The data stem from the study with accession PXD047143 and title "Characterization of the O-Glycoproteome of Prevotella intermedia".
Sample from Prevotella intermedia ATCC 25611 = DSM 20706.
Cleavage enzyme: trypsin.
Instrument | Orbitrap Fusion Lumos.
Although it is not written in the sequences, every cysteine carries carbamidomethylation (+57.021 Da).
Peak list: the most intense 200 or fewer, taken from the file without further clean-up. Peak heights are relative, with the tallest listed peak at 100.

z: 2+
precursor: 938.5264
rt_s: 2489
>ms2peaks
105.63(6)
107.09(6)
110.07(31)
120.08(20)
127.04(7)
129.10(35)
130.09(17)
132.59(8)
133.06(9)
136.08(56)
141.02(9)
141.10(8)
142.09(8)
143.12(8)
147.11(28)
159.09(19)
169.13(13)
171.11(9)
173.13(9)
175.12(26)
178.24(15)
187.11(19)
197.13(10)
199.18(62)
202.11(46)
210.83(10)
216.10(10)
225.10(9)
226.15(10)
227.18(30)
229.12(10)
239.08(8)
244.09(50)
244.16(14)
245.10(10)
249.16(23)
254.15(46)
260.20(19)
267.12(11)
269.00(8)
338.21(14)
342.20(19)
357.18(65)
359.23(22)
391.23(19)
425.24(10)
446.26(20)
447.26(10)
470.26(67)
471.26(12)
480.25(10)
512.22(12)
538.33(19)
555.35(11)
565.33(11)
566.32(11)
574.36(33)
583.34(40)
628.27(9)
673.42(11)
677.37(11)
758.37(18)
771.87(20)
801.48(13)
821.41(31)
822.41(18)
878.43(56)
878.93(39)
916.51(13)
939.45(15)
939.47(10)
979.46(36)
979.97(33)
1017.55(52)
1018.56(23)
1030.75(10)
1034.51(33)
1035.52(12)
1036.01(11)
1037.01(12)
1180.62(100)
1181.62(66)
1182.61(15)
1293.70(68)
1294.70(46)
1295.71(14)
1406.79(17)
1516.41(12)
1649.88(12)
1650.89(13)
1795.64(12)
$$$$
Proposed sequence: LIDQLLYTDQVKGEIK
Certainty: very high
Not ruled out: n/a
Monoisotopic mass: 1875.0353 Da | Mass error: +1.6 ppm | Share of listed intensity explained: 53% | Protein: Signal peptide peptidase SppA (sppA, A0A2M8MAL7) | Protein positions: 257-272 | Organism: Prevotella intermedia | Observed mass: 1875.038 Da | Residues the ladder does not order: G13-E14
Identified fragments:
1180.62 y10
1293.70 y11
470.26 b4
1181.62 y10 13C
357.18 internal-IDQ
199.18 a2
136.08 immonium Y
1017.55 y9
244.09 internal-DQ
1294.70 y11 13C
583.34 b5
129.10 y1-18
574.36 y5
227.18 b2
147.11 y1
1018.56 y9 13C
446.26 y4
260.20 y2
342.20 b3
1406.79 y12
130.09 y1-17
1295.71 y11 13C2
1650.89 y14 13C
801.48 y7
916.51 y8
471.26 b4 13C
1649.88 y14
566.32 b5-17
673.42 y6
555.35 a5
565.33 b5-18
216.10 internal-DQ-28
229.12 internal-ID
245.10 internal-DQ 13C